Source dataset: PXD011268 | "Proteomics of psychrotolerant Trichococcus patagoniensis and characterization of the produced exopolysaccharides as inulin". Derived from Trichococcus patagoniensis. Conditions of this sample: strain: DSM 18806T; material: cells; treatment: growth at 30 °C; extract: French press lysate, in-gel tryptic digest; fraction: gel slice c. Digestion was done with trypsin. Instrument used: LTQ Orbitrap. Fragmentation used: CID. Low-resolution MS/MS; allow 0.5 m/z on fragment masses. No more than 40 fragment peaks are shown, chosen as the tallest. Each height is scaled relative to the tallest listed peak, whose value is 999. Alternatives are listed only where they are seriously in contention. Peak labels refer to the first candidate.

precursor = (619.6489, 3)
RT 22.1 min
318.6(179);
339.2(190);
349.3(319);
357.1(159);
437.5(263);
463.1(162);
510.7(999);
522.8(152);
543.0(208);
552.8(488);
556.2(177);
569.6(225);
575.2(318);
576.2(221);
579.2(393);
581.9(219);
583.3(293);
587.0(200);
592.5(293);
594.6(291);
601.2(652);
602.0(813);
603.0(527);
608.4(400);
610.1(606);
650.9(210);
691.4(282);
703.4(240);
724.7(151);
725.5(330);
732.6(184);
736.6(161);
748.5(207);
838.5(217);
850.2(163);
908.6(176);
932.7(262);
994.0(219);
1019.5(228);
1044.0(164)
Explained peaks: y5 = 592.5, y6 = 691.4, y7 = 748.5, y9 = 932.7, y10 = 1019.5, y10(2+) = 510.7, y13(2+) = 703.4, y15(3+) = 552.8, y16(3+) = 581.9, b3 = 339.2, b6 = 725.5, b7 = 838.5
What it could be:
1. NSHIC(+57.02)LLSSPGVDSSRK - 0.99
Modified residues: carbamidomethylation on C5 | Molecular formula: C76H129N25O27S | Calculated mass: 1855.9210 Da | Bond coverage: 10 of 16 | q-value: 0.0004 | Protein's organism: Trichococcus patagoniensis | Residues whose order the peaks leave open: C5-L6, S9-P10, D13-K17